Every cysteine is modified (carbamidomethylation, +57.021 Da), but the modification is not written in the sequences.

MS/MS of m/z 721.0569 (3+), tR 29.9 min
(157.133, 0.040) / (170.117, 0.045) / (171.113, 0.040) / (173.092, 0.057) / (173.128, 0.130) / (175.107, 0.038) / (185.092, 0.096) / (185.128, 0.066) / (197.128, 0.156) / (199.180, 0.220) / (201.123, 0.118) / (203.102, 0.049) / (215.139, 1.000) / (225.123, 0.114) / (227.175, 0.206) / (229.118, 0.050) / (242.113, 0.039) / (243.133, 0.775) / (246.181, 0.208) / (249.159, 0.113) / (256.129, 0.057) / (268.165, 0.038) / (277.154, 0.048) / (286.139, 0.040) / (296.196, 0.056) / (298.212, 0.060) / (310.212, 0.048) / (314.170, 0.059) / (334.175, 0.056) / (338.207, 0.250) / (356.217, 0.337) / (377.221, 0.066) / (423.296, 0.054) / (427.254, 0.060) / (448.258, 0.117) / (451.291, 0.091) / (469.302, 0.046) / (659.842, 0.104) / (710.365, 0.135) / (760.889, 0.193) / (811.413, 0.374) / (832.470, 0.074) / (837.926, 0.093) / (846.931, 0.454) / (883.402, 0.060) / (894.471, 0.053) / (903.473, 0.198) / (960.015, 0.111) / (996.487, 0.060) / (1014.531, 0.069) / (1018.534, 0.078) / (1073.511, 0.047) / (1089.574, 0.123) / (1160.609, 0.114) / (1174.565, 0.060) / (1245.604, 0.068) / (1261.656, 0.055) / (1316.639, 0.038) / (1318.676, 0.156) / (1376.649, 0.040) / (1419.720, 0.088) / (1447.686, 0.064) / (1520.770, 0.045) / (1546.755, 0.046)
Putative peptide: EILLATTTGTAAADRVEAMVK
Match confidence: 0.99
Modified residues: none
Formula: C92H161N25O32S
Calculated mass: 2160.1460 Da
Backbone bonds with an ion: 15 of 20
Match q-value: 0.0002
Protein's organism: Coprothermobacter proteolyticus
Labelled peaks:
- y2, 246.181
- y3, 377.221
- y4, 448.258
- y7, 832.470
- y9, 1018.534
- y10, 1089.574
- y11, 1160.609
- y12, 1261.656
- y13, 1318.676
- y13^2, 659.842
- y14, 1419.720
- y14^2, 710.365
- y15, 1520.770
- y15^2, 760.889
- y16^2, 811.413
- y17^2, 846.931
- y18^2, 903.473
- y19^2, 960.015
- b2, 243.133
- b3, 356.217
- b4, 469.302
- y17-H2O^2, 837.926
- y18-H2O^2, 894.471
- b2-H2O, 225.123
- b3-H2O, 338.207
- b4-H2O, 451.291
- a2, 215.139
- int LA-CO, 157.133
- int AT, 173.092
- int TT-CO, 175.107
- int TT-H2O, 185.092
- int LA, 185.128
- int IL-CO, 199.180
- int VE-CO, 201.123
- int TT, 203.102
- int IL, 227.175
- int VE, 229.118
- int LLA, 298.212

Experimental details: Conditions of this sample: organism: SEM1b microbial consortium (Ruminiclostridium thermocellum, Coprothermobacter proteolyticus, Methanothermobacter thermautotrophicus and others); material: cells from culture; medium: spruce cellulose medium; time: 18 h. The proteins were cleaved with trypsin. Run on Q Exactive, fragmented with HCD.